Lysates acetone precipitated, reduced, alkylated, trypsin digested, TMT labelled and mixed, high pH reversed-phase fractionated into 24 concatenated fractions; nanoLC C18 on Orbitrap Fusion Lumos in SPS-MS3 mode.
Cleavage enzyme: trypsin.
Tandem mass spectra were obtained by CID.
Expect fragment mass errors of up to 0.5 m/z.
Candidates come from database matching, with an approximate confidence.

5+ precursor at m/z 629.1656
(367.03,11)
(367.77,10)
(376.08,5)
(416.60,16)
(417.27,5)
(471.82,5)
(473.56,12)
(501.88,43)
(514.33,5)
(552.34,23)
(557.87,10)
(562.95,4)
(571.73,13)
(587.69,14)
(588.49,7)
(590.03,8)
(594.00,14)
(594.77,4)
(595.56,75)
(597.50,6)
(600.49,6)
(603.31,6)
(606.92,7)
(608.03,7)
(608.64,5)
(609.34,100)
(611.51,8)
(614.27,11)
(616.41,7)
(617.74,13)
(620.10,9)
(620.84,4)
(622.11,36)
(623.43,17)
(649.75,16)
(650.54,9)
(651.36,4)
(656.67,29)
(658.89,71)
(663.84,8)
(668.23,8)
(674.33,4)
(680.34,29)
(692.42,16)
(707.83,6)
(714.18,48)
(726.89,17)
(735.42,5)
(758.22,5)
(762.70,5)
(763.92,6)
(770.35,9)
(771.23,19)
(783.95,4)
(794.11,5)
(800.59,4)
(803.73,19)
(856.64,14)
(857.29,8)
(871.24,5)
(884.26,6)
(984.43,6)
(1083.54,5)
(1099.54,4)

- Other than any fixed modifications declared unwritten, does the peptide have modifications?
  Yes. Reportable: a TMT 6/10/11-plex tag on the N-terminus, a TMT 6/10/11-plex tag on K25 and a TMT 6/10/11-plex tag on K26.

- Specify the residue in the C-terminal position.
  Lysine, written K.

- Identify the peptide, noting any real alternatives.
  [TMT6plex]-EQASHLGGAVFSGAGNIAAATGLVK[TMT6plex]K[TMT6plex] (0.99)

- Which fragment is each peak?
  y(4)²⁺	473.56
y(5)²⁺	501.88
y(8)²⁺	623.43
y(9)²⁺	658.89
b(14)²⁺	771.23
b(16)²⁺	857.29
b(13)-H2O²⁺	726.89
y(6)²⁺ or y(13)-H2O³⁺	552.34

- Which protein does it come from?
  Beta-synuclein (Sncb, Q91ZZ3), residues 60 to 85.

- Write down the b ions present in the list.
  b14 and b16.

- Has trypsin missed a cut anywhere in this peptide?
  Count: 1. Location: after K25.